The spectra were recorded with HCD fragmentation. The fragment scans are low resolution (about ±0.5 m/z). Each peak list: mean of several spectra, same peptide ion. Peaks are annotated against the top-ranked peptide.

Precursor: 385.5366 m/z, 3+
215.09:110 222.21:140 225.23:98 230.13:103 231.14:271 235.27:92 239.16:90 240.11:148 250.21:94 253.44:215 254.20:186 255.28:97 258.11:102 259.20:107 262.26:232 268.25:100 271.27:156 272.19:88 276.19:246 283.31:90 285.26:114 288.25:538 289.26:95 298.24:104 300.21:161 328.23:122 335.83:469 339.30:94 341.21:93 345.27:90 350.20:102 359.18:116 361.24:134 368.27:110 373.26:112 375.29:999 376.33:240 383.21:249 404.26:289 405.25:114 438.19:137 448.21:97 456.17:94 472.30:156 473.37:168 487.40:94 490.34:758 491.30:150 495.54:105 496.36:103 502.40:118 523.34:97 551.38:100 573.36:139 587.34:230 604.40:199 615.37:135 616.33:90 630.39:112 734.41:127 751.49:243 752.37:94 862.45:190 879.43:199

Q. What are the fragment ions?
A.
* 288.25 = y2 +LR
* 375.29 = y3 +S
* 490.34 = y4 +D
* 604.40 = y5 +N
* 751.49 = y6 +F
* 879.43 = y7 +Q
* 404.26 = b3 +FKQ
* 551.38 = b4 +F
* 271.27 = y2-NH3
* 259.20 = b2-NH3
* 276.19 = b2 or b4^2
* 491.30 = y4 iso1
* 752.37 = y6 iso1

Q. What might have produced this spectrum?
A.
1) FKQFNDSLR [very high]

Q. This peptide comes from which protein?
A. Argininosuccinate lyase (argH, P11447), residues 16 to 24.

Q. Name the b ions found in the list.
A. b3 and b4.

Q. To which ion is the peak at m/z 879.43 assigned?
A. The ion y7 gives the peak at m/z 879.43; it corresponds to the last 7 residues (QFNDSLR), charge 1+.